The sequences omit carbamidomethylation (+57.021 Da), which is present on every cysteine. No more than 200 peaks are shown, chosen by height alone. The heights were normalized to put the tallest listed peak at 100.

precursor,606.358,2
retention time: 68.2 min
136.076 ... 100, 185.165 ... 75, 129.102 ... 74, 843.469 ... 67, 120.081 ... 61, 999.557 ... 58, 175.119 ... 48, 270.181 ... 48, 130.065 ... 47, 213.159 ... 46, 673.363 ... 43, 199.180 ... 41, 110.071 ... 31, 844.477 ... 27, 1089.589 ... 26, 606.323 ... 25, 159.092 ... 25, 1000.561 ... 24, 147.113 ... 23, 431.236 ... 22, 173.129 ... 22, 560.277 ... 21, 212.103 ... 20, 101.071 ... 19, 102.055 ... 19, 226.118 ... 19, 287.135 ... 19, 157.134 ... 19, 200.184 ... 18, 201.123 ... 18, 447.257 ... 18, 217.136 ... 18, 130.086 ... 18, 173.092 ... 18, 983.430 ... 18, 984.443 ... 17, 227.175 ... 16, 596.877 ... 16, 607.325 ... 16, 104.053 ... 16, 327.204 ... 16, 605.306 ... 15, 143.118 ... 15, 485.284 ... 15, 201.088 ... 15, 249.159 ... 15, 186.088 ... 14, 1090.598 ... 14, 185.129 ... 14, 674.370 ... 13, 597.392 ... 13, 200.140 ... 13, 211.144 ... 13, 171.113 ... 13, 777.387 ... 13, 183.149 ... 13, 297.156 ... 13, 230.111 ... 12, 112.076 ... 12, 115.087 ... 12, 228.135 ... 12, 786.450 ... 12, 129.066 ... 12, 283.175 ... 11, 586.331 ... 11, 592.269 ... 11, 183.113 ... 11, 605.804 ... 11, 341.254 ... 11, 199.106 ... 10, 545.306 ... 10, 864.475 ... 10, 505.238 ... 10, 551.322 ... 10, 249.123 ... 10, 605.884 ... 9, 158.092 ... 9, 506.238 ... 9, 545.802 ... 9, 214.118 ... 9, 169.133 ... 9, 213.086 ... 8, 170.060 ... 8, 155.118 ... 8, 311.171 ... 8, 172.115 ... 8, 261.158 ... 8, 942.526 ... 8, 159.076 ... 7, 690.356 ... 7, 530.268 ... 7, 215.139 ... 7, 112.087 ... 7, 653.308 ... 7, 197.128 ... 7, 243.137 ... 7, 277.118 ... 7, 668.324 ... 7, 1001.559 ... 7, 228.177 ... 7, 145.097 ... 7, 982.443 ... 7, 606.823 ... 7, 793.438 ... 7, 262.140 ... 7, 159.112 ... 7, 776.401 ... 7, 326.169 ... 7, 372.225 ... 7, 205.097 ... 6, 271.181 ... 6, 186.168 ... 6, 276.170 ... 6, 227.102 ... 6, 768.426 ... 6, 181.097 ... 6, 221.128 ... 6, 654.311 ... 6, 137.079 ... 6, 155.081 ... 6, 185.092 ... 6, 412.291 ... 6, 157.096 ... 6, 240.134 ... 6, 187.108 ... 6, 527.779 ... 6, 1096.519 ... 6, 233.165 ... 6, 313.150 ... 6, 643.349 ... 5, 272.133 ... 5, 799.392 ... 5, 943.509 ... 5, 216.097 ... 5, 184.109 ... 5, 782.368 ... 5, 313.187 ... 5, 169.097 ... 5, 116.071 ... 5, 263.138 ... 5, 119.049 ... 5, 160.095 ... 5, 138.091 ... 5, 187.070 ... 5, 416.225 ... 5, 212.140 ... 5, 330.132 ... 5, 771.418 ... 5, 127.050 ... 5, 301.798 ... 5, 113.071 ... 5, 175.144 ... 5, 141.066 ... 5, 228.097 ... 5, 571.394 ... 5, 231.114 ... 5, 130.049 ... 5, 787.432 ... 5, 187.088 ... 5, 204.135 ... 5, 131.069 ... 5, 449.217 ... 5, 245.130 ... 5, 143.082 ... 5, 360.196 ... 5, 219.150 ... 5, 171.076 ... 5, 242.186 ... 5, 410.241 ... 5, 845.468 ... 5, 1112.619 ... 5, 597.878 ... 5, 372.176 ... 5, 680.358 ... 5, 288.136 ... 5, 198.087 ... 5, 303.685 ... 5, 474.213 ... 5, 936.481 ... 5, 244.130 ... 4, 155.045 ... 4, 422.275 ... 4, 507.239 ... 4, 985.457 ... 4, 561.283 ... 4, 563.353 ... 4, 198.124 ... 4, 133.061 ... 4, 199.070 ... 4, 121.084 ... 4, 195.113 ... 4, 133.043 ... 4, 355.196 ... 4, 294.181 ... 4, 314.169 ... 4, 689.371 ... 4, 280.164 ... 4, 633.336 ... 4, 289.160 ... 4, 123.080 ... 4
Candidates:
- VLGVGILEAANR (0.99)
Modified residues: none; Formula: C53H94N16O16; Share of listed intensity explained: 25%; Cleavages seen: 10 of 11; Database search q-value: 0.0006
Assignments:
mz,ion
102.055,imm(E)
112.087,imm(R-NH3)
158.092,y1-NH3
175.119,y1
185.165,a2
186.168,a2 13C
213.159,b2
214.118,internal GVG
242.186,a3
270.181,b3
271.181,b3 13C
272.133,y2-NH3
289.160,y2
314.169,internal LEA
327.204,internal LGVG
360.196,y3
431.236,y4
560.277,y5
561.283,y5 13C
673.363,y6
674.370,y6 13C
786.450,y7
843.469,y8
844.477,y8 13C
999.557,y10
1000.561,y10 13C
1001.559,y10 13C2

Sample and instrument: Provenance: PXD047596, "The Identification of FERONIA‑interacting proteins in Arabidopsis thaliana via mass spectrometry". The sample material stems from Arabidopsis thaliana. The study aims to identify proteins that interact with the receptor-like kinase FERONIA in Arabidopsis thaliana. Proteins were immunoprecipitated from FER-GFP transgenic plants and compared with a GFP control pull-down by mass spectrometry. The protease used was trypsin. Spectra were acquired by HCD fragmentation; the instrument was Q Exactive HF-X.